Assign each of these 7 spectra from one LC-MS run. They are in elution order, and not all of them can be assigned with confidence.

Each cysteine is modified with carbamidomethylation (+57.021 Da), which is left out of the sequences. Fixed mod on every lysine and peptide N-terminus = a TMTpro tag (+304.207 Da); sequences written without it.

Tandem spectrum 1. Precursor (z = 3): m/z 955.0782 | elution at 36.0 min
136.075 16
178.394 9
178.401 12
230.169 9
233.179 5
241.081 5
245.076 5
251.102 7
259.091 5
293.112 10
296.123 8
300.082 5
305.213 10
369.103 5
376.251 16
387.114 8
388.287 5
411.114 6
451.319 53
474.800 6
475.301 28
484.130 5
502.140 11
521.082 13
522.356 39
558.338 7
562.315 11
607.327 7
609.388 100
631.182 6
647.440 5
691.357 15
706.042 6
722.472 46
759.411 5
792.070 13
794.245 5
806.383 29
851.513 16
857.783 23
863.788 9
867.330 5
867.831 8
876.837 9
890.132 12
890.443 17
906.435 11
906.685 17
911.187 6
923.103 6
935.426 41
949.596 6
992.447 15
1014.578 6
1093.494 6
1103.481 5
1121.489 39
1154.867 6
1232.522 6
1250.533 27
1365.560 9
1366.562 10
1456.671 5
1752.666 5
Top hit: AGEEDEGEEDSDS(ph)DYEISAK [about even]; AGEEDEGEEDS(ph)DSDYEISAK [about even]
From protein: NBAS subunit of NRZ tethering complex (NBAS, A2RRP1)
Peak assignments (top candidate):
mz,ion
136.075,Y immonium
241.081,int. EE-H2O
245.076,int. ED
259.091,int. EE
293.112,int. YE
305.213,whole tag
376.251,b1
451.319,y1
522.356,y2
562.315,b3
609.388,y3
691.357,b4
722.472,y4
806.383,b5
851.513,y5
935.426,b6
992.447,b7
1014.578,y6
1093.494,a8
1103.481,b8-H2O
1121.489,b8
1232.522,b9-H2O
1250.533,b9
1365.560,b10
1366.562,b10 isotope

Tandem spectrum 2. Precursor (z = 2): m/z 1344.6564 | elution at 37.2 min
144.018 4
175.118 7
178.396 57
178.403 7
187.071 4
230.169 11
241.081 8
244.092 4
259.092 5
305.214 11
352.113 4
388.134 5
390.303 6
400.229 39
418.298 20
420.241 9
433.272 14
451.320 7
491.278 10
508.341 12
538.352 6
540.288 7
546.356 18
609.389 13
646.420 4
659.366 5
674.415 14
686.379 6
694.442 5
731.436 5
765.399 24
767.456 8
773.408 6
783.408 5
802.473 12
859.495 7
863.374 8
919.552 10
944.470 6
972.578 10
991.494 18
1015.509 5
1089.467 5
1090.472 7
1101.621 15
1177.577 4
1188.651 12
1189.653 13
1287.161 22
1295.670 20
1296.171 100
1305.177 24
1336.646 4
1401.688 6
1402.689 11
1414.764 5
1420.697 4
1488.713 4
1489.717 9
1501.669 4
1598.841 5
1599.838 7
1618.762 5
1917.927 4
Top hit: LQQGAGLESPQGQPEPGAAS(ph)PQR at M+1 [highly likely]
Matched intensity: 41% | Bonds covered: 13 of 22
Peak assignments:
mz,ion
175.118,y1
305.214,whole tag
390.303,a1
400.229,y3
418.298,b1
540.288,y5-H3PO4
546.356,b2
646.420,a3
674.415,b3
731.436,b4
765.399,y8-H3PO4
802.473,b5
859.495,b6
863.374,y8
972.578,b7
991.494,y10-H3PO4
1089.467,y10
1090.472,y10 isotope
1101.621,b8
1188.651,b9
1189.653,b9 isotope
1401.688,y14-H3PO4
1402.689,y14-H3PO4 isotope
1488.713,y15-H3PO4
1489.717,y15-H3PO4 isotope
1598.841,b13
1599.838,b13 isotope

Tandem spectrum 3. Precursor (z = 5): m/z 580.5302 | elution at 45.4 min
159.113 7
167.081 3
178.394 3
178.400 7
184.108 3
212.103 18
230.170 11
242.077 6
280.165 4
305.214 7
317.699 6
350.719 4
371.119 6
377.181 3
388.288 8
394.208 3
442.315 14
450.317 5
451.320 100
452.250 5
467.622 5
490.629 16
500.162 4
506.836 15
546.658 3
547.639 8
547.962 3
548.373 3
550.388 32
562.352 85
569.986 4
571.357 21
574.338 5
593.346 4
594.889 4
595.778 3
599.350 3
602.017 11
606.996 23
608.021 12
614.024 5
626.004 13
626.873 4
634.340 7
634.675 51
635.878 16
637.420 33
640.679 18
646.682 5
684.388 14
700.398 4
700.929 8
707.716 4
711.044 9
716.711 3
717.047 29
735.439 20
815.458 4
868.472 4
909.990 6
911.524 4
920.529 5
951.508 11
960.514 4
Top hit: TKPPRPDS(ph)PATTPNISVK [almost certain]
Matched intensity: 34% | Bonds covered: 8 of 17 | From protein: ETS-related transcription factor Elf-1 (ELF1, P32519)
Peak assignments:
mz,ion
305.214,whole tag
451.320,y1
467.622,b7³⁺
550.388,y2
594.889,b5²⁺
637.420,y3
646.682,b12³⁺
700.929,b7²⁺
717.047,b14³⁺
735.439,b8-H3PO4²⁺
868.472,b10²⁺
909.990,b11-H2O²⁺
920.529,b12-H3PO4²⁺
960.514,b12-H2O²⁺

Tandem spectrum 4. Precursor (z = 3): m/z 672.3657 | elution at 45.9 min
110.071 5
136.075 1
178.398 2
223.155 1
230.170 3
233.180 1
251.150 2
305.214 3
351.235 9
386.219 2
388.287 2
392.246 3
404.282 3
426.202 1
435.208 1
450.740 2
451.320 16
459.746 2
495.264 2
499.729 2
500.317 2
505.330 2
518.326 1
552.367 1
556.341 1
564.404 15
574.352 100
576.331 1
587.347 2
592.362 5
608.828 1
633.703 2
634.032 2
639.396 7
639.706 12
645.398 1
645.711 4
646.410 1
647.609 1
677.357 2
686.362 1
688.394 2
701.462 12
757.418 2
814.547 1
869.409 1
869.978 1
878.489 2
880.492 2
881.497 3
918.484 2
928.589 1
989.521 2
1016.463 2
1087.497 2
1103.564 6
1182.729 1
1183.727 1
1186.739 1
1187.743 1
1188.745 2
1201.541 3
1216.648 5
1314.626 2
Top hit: VNS(ph)TTEANIHLK [highly likely]; VNST(ph)TEANIHLK [less likely]
Matched intensity: 39% | Bonds covered: 8 of 11 | From protein: Protein moonraker (KIAA0753, Q2KHM9)
Peak assignments (top candidate):
mz,ion
110.071,H immonium
305.214,whole tag
351.235,y3²⁺
404.282,b1
451.320,y1
500.317,y6²⁺
518.326,b2
564.404,y2
587.347,b3-H3PO4
639.706,prec-H3PO4³⁺
677.357,b10-H3PO4²⁺
688.394,b4-H3PO4
701.462,y3
757.418,y11-H3PO4²⁺
814.547,y4
869.409,b5-H2O
918.484,b6-H3PO4
928.589,y5
989.521,b7-H3PO4
1016.463,b6
1087.497,b7
1103.564,b8-H3PO4
1201.541,b8
1216.648,b9-H3PO4
1314.626,b9

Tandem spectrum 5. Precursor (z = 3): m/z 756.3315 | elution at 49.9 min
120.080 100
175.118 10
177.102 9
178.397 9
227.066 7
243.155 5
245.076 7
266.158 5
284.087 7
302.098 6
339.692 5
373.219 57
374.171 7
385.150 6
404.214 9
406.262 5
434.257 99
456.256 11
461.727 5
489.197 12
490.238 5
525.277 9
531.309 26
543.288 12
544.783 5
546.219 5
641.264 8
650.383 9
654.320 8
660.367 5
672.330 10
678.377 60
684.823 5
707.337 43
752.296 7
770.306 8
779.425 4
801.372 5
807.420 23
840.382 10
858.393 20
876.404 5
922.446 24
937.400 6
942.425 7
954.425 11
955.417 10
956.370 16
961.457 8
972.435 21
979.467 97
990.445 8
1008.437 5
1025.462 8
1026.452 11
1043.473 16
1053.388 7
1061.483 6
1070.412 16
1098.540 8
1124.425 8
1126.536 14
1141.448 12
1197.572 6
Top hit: EPFEDGFANGEEST(ph)PTR [highly likely]
Matched intensity: 78% | Bonds covered: 13 of 16 | From protein: Solute carrier family 12 member 2 (SLC12A2, P55011)
Peak assignments:
mz,ion
120.080,F immonium
175.118,y1
227.066,int. ED-H2O
245.076,int. ED
284.087,int. EDG-H2O
302.098,int. EDG
373.219,y3
374.171,int. PFE
406.262,a1
434.257,b1
456.256,y4-H3PO4
489.197,int. PFED
531.309,b2
543.288,y5-H3PO4
546.219,int. PFEDG
641.264,y5
650.383,a3
660.367,b3-H2O
672.330,y6-H3PO4
678.377,b3
752.296,y6-H2O
770.306,y6
779.425,a4
801.372,y7-H3PO4
807.420,b4
858.393,y8-H3PO4
922.446,b5
956.370,y8
961.457,b6-H2O
972.435,y9-H3PO4
979.467,b6
1043.473,y10-H3PO4
1053.388,y9-NH3
1070.412,y9
1098.540,a7
1124.425,y10-NH3
1126.536,b7
1141.448,y10
1197.572,b8

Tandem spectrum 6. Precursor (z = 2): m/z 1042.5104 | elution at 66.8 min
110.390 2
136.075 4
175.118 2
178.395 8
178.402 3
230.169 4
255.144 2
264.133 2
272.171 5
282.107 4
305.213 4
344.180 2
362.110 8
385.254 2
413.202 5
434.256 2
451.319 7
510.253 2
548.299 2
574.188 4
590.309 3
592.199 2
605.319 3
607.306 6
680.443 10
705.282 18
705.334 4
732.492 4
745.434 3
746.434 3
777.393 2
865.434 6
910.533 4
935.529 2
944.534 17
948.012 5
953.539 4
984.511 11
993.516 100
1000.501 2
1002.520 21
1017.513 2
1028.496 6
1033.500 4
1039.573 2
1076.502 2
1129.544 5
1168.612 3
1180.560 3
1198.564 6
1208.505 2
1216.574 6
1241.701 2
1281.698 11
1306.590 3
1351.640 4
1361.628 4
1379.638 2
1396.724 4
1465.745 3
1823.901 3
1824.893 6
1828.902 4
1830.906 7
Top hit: SES(ph)DLEETEPVVIPR [more likely than not]; S(ph)ESDLEETEPVVIPR [less likely]
From protein: DNA topoisomerase 2-beta (TOP2B, Q02880)
Peak assignments (top candidate):
mz,ion
175.118,y1
255.144,y2-NH3
272.171,y2
305.213,whole tag
385.254,y3
590.309,b3-H3PO4
680.443,y6
705.334,b4-H3PO4
910.533,y8
993.516,prec-H3PO4²⁺
1033.500,prec-H2O²⁺
1039.573,y9
1076.502,b7-H3PO4
1168.612,y10
1281.698,y11
1306.590,b9-H3PO4
1396.724,y12
1465.745,y13-H3PO4

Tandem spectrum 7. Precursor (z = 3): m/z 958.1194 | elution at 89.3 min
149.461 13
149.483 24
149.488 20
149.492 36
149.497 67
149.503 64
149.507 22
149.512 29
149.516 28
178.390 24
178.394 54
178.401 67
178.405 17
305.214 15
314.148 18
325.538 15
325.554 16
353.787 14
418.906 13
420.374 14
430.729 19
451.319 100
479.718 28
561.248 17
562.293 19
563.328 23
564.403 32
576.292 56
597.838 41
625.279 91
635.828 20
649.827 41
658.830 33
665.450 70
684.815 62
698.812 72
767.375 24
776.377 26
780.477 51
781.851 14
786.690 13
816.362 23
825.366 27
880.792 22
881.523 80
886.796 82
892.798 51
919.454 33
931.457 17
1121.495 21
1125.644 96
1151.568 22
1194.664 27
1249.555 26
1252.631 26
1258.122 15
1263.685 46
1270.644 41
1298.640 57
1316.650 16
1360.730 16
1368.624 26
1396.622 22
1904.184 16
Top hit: QRSS(ph)DYQFPSS(ph)PFTDTLK [about even]; QRSS(ph)DYQFPS(ph)SPFTDTLK [less likely]; QRS(ph)SDYQFPSS(ph)PFTDTLK [less likely]; QRS(ph)SDYQFPS(ph)SPFTDTLK [less likely]
From protein: Protein TASOR (TASOR, Q9UK61)
Peak assignments (top candidate):
mz,ion
305.214,whole tag
430.729,b5-H3PO4²⁺
451.319,y1
479.718,b5²⁺
561.248,b6²⁺
563.328,y7²⁺
564.403,y2
576.292,b7-H3PO4²⁺
597.838,y8-H3PO4²⁺
625.279,b7²⁺
649.827,b8-H3PO4²⁺
665.450,y3
698.812,b8²⁺
780.477,y4
781.851,b10-H2O²⁺
825.366,b11-H3PO4²⁺
881.523,y5
1121.495,b6
1125.644,y7
1151.568,b7-H3PO4
1194.664,y8-H3PO4
1249.555,b7
1298.640,b8-H3PO4
1368.624,a8
1396.622,b8

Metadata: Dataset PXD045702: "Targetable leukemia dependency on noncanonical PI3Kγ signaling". The sample was sourced from Homo sapiens. Sample details: extract: phosphopeptide enrichment (Fe-NTA). Protein digestion was performed with trypsin. Data were collected with HCD fragmentation on Orbitrap Fusion Lumos.